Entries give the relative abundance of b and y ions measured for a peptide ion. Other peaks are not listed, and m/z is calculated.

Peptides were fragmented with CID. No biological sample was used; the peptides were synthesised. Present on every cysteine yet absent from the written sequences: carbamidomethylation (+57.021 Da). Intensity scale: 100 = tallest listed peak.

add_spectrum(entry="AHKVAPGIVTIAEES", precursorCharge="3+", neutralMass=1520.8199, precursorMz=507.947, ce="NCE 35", moz=[169.103, 209.103, 235.092, 254.156, 302.682, 331.193, 337.198, 364.135, 387.735, 435.172, 436.267, 437.269, 487.793, 507.304, 544.335, 548.256, 579.853, 604.357, 644.375, 649.304, 657.369, 661.378, 708.896, 725.899, 748.372, 774.462, 861.456, 873.531, 918.478, 974.578, 1015.531, 1087.662, 1158.699], h=[1, 2, 6, 1, 1, 1, 1, 3, 16, 2, 2, 23, 13, 1, 15, 1, 32, 1, 81, 2, 1, 1, 100, 1, 1, 5, 1, 1, 1, 1, 1, 1, 1], assignment=["b3(2+)", "b2", "y2", "b5(2+)", "b6(2+)", "b7(2+)", "b3", "y3", "b8(2+)", "y4", "b4", "b9(2+)", "b10(2+)", "b5", "b11(2+)", "y5", "b12(2+)", "b6", "b13(2+)", "y6", "y13(2+)", "b7", "b14(2+)", "y14(2+)", "y7", "b8", "y8", "b9", "y9", "b10", "y10", "b11", "b12"])

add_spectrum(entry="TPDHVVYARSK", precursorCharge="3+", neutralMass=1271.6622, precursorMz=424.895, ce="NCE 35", moz=[147.113, 199.108, 226.100, 231.145, 234.145, 275.635, 312.677, 314.135, 325.169, 362.211, 390.246, 406.701, 411.745, 442.219, 451.194, 461.283, 480.275, 520.270, 537.788, 550.262, 563.786, 586.315, 624.346, 649.330, 723.415, 812.394, 822.483, 883.431, 959.542], h=[2, 11, 2, 2, 2, 11, 30, 6, 16, 22, 6, 6, 17, 1, 20, 28, 68, 6, 63, 41, 24, 100, 85, 14, 17, 1, 2, 1, 1], assignment=["y1", "b2", "b4(2+)", "y4(2+)", "y2", "b5(2+)", "y5(2+)", "b3", "b6(2+)", "y6(2+)", "y3", "b7(2+)", "y7(2+)", "b8(2+)", "b4", "y4", "y8(2+)", "b9(2+)", "y9(2+)", "b5", "b10(2+)", "y10(2+)", "y5", "b6", "y6", "b7", "y7", "b8", "y8"])

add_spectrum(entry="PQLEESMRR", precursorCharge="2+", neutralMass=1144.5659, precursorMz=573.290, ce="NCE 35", moz=[175.119, 226.119, 275.150, 331.220, 339.203, 404.193, 460.735, 462.261, 468.245, 486.234, 524.764, 549.293, 597.288, 678.335, 684.320, 807.378, 815.360, 920.462, 971.461, 1048.520], h=[52, 80, 6, 13, 43, 8, 58, 15, 50, 31, 53, 81, 28, 61, 8, 16, 6, 25, 100, 2], assignment=["y1", "b2", "y4(2+)", "y2", "b3", "y6(2+)", "y7(2+)", "y3", "b4", "b8(2+)", "y8(2+)", "y4", "b5", "y5", "b6", "y6", "b7", "y7", "b8", "y8"])